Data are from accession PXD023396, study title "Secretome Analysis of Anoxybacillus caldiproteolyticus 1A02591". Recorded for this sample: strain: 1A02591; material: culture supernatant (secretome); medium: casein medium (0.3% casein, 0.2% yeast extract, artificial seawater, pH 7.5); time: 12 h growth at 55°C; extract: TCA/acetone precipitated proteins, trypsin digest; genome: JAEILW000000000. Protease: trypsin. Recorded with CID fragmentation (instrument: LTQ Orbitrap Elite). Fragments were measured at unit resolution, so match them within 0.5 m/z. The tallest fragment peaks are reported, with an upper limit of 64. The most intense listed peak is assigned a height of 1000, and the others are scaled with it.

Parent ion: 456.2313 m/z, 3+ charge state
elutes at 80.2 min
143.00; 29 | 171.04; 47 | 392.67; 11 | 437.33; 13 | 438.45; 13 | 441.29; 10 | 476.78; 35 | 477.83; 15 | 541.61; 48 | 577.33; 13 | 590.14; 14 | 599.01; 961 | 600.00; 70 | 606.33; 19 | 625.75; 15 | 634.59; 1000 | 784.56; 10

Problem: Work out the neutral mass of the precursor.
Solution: 1365.672 Da, calculated as (m/z − 1.00728) × 3.

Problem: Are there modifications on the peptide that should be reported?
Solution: None.

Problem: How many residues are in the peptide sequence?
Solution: Its length is 11 residues.

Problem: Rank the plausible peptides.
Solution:
  VADEAFKWWSK - 99%

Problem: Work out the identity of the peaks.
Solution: 143.00 = a2 | 171.04 = b2 | 476.78 = y7++ | 541.61 = y8++ | 599.01 = y9++ | 634.59 = y10++